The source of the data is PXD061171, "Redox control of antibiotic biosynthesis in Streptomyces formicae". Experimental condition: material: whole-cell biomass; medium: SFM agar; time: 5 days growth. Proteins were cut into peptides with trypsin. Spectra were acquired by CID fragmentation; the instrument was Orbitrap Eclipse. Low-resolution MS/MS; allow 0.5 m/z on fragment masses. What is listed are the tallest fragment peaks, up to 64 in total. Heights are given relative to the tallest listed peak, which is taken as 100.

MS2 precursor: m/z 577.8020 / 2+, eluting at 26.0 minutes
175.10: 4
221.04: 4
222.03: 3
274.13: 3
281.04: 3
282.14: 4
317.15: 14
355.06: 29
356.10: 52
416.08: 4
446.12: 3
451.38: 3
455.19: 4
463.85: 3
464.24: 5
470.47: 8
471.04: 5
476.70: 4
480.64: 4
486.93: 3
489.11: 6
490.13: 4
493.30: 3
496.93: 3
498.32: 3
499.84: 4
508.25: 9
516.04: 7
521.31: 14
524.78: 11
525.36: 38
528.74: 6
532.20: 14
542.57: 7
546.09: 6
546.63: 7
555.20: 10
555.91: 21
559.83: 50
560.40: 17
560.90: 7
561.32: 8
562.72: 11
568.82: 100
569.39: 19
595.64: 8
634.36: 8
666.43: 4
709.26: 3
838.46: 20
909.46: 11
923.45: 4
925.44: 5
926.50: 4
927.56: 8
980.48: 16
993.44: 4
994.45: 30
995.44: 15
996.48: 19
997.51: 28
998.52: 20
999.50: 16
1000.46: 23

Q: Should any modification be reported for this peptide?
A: Modified: yes (a TMTpro tag on the N-terminus).

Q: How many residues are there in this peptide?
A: 8 residues long.

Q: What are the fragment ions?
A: 175.10 = y1, 317.15 = y3, 274.13 = y5^2, 634.36 = y6, 521.31 = b2, 709.26 = b4, 838.46 = b5, 909.46 = b6, 980.48 = b7, 493.30 = a2, 568.82 = p-H2O^2

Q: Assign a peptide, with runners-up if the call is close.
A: (+304.21)-SESTEAAR
Match confidence: 99%
Could also be: none

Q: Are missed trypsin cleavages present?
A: The peptide contains none.

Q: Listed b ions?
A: b2, b4, b5, b6 and b7.

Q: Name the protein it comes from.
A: Nucleotide exchange factor GrpE (KY5_6295c, A0A291QIN4), residues 2 to 9.

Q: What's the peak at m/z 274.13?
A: What appears at m/z 274.13 is y5^2, namely the last 5 residues (TEAAR), charge 2+.